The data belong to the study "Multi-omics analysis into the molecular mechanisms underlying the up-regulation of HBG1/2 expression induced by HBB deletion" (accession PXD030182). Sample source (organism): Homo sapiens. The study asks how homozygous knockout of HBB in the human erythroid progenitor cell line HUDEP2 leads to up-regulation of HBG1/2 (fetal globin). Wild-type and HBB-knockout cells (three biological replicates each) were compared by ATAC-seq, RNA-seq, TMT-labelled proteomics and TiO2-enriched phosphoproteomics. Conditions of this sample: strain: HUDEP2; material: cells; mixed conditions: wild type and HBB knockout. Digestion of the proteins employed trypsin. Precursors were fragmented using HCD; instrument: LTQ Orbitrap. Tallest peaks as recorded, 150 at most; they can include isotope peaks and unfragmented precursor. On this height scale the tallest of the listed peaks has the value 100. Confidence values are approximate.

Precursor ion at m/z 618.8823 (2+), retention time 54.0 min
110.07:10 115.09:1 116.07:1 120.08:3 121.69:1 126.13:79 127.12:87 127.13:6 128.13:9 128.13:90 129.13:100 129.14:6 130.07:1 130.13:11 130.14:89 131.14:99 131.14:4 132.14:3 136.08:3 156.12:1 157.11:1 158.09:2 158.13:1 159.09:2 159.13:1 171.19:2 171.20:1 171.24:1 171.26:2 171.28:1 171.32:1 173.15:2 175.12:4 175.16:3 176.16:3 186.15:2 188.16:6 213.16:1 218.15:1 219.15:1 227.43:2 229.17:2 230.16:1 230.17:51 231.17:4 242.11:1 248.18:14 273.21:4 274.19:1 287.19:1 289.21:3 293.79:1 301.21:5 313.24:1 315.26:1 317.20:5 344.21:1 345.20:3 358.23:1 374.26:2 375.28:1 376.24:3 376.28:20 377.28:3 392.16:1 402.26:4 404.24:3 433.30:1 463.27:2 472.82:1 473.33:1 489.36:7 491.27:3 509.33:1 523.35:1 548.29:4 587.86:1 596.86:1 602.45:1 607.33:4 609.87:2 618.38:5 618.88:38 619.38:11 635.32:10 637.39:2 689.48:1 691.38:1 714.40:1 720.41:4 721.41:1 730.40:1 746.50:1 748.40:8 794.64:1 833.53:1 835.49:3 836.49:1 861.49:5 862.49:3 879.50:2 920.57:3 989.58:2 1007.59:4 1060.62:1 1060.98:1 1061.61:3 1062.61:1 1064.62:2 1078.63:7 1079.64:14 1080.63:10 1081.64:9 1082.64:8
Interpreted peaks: 376.28 (y1) | 489.36 (y2) | 602.45 (y3) | 689.48 (y4) | 746.50 (y5) | 833.53 (y6) | 920.57 (y7) | 317.20 (b1) | 404.24 (b2) | 491.27 (b3) | 548.29 (b4) | 635.32 (b5) | 748.40 (b6) | 861.49 (b7) | 730.40 (b6-H2O) | 289.21 (a1) | 376.24 (a2) | 463.27 (a3) | 607.33 (a5) | 720.41 (a6) | 609.87 (p-H2O++) | 618.88 (p++) | 230.17 (whole tag) | 126.13 (reporter ion) | 127.12 (reporter ion) | 127.13 (reporter ion) | 128.13 (reporter ion) | 128.13 (reporter ion) | 129.13 (reporter ion) | 129.14 (reporter ion) | 130.13 (reporter ion) | 130.14 (reporter ion) | 131.14 (reporter ion) | 131.14 (reporter ion) | 132.14 (reporter ion iso1) | 231.17 (whole tag iso1) | 377.28 (y1 iso1) | 619.38 (p++ iso1) | 721.41 (a6 iso1) | 862.49 (b7 iso1)
Putative IDs:
#1 [TMT6plex]-SSSGSLLK[TMT6plex] | almost certain
Elemental formula: C48[13C]8H99N11[15N]2O17 | Calculated monoisotopic mass: 1235.7491 Da | Mass error: +0.8 ppm | Matched intensity: 80% | Bond coverage: 7 of 7 | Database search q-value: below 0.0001 | From protein: Intraflagellar transport protein 140 homolog (IFT140, Q96RY7) | Organism: Homo sapiens